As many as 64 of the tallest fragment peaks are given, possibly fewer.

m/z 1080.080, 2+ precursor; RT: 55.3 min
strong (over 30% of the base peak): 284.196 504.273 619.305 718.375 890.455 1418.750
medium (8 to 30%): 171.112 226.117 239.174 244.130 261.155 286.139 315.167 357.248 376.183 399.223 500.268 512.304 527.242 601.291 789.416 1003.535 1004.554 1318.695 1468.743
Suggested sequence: LGLLDTQTSQVLTAVDKDNK
Assignment confidence: 0.99
Lower-ranked matches: -
Mods: none | Calculated monoisotopic mass: 2158.1481 Da | Backbone bonds with an ion: 12 of 19 | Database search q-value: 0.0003 | Stretches of unproven order: L1-G2, L4-D5, T6-Q7, T8-V11, N19-K20
Fragment matches: {"b2": 171.112, "y2-NH3": 244.130, "y2": 261.155, "b3": 284.196, "int AVD": 286.139, "int SQV": 315.167, "y3": 376.183, "int GLLD": 399.223, "y4": 504.273, "b5": 512.304, "y5-H2O": 601.291, "y5": 619.305, "y6": 718.375, "y7": 789.416, "y8": 890.455, "y9": 1003.535, "y13": 1418.750}

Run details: Source species: Homo sapiens. Proteins were subjected to digestion with trypsin. These spectra were measured on LTQ Orbitrap Velos.